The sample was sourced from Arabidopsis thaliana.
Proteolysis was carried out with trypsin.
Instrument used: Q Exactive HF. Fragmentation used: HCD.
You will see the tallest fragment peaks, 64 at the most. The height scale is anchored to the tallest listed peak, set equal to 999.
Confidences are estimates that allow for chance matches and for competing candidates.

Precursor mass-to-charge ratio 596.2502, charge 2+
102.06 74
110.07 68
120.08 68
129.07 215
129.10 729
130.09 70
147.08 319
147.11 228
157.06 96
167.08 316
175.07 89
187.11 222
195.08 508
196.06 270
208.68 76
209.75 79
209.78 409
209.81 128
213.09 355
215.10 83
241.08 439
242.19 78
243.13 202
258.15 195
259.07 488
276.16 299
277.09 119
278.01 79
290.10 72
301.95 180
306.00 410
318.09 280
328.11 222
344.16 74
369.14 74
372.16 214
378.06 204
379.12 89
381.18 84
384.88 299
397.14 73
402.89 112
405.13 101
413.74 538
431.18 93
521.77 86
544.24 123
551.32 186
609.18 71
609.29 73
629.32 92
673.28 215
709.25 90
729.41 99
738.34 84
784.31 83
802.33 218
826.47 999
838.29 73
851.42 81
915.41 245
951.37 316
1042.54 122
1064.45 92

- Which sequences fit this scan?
  EM(ox)LEEYM(ox)SK
Confidence: 0.99

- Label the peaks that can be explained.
  129.10 y1-H2O+, 259.07 b2-H2O+, 213.09 b2-CH4SO+, 915.41 y7+, 147.11 y1+, 802.33 y6+, 673.28 y5+, 372.16 b3-H2O+, 544.24 y4+, 277.09 b2+, 381.18 y3+, 784.31 y6-H2O+, 851.42 y7-CH4SO+, 102.06 a1+, 609.29 y5-CH4SO+, 130.09 y1-NH3+